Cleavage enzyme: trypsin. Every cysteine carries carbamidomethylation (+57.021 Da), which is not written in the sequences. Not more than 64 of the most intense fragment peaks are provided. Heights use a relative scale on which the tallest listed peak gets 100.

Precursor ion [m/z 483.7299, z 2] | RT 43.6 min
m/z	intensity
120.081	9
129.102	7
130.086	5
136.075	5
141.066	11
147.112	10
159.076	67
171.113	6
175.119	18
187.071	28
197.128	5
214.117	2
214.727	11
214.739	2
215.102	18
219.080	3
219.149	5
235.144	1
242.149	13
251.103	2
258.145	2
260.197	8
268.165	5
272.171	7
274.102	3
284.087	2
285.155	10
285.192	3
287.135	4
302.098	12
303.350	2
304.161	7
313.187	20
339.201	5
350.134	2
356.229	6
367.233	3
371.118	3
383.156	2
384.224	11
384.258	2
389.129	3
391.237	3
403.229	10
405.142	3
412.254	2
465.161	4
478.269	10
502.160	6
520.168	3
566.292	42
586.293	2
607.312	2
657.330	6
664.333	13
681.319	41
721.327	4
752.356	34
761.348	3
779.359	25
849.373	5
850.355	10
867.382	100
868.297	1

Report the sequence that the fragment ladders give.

The uncharged mass of the precursor at m/z 483.7299 (2+) is 965.445 Da.

y series read C-terminus first; origin at water plus a proton (19.018):
y1 175.119: +156.101 = R
y2 304.161: +129.042 = E
y3 403.229: +99.068 = V
y4 566.292: +163.063 = Y
y5 681.319: +115.027 = D
y6 752.356: +71.037 = A
y7 867.382: +115.026 = a mass that would fit D
Gap between the last y ion and the whole peptide (MH+): 99.07 = V

From these steps alone: V[gap 115.026]ADYVER.

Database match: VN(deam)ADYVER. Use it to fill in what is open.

Gap 115.026 -> N(deam) (115.027)
Calculated mass 965.445 Da; observed 965.445 Da.

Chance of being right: 99%
Fragment annotation: 175.119 y1 | 304.161 y2 | 403.229 y3 | 566.292 y4 | 681.319 y5 | 752.356 y6 | 867.382 y7 | 215.102 b2 | 287.135 y2-NH3 | 849.373 y7-H2O | 850.355 y7-NH3 | 383.156 b4-H2O | 258.145 a3 | 159.076 internal N(deam)A-CO | 187.071 internal N(deam)A | 302.098 internal N(deam)AD | 350.134 internal ADY | 465.161 internal N(deam)ADY | 136.075 imm. Y